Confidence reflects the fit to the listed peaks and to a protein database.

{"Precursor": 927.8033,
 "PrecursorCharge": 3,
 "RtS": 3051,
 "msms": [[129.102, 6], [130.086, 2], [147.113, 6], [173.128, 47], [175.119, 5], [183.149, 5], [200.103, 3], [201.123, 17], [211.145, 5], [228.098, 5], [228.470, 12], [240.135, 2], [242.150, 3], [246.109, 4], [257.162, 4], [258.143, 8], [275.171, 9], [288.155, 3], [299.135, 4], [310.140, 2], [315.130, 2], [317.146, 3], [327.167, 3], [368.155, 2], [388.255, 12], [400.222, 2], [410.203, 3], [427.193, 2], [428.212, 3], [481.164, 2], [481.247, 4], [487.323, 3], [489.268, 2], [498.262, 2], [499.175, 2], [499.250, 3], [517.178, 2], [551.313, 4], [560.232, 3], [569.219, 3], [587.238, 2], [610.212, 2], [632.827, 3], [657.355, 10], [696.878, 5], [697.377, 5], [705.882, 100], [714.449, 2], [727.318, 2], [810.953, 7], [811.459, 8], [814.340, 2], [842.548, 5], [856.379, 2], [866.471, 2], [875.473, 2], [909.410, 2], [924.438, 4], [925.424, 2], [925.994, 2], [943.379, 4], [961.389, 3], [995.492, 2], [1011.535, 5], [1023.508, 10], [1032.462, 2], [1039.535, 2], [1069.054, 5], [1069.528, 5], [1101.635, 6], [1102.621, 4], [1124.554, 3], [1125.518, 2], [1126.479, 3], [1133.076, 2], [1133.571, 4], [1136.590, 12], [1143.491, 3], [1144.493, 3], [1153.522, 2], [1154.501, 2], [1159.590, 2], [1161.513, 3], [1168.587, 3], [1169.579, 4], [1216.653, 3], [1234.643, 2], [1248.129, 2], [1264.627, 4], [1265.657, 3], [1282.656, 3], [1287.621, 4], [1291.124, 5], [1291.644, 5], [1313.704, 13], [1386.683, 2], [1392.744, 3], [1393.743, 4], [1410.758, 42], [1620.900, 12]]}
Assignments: 129.102: y1-H2O, 130.086: y1-NH3, 147.113: y1, 173.128: a2, 183.149: int PL-CO, 200.103: int AQ, 201.123: b2, 211.145: int PL, 228.098: int SGT-H2O, 242.150: int IQ, 246.109: int SGT, 257.162: y2-H2O, 258.143: y2-NH3, 275.171: y2, 288.155: b3, 310.140: int PPD, 315.130: int AQD, 317.146: int SGTA, 327.167: b4-H2O, 388.255: y3, 428.212: b5-H2O, 487.323: y4, 499.250: b6-H2O, 551.313: y10++, 569.219: int PPDSGD, 657.355: y12++, 696.878: y13-H2O++, 697.377: y13-NH3++, 705.882: y13++, 714.449: y6, 810.953: y15++, 811.459: y15++ isotope, 842.548: y7, 866.471: y16-H2O++, 875.473: y16++, 925.994: y17++, 1011.535: y19++, 1032.462: b11, 1069.054: y20++, 1101.635: y10, 1124.554: y21-NH3++, 1133.076: y21++, 1133.571: y21++ isotope, 1143.491: b12-H2O, 1144.493: b12-H2O isotope, 1159.590: y22-H2O++, 1161.513: b12, 1168.587: y22++, 1216.653: y11, 1291.124: y25++, 1313.704: y12, 1392.744: y13-H2O, 1393.743: y13-NH3, 1410.758: y13, 1620.900: y15
Possible identities:
* SISGTAQDGNTEPLPPDSGDKNLVIQK [99%]
Modifications: none | Elemental formula: C117H193N33O45 | Calculated monoisotopic mass: 2780.3828 Da | Precursor mass error: +1.9 ppm | Bond coverage: 19 of 26 | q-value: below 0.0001 | Taxon: Homo sapiens

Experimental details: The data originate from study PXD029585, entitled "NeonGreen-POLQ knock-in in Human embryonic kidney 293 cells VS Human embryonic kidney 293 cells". The sample under study is from Homo sapiens. Proteins were digested with trypsin. Instrument: Orbitrap Exploris 480, HCD.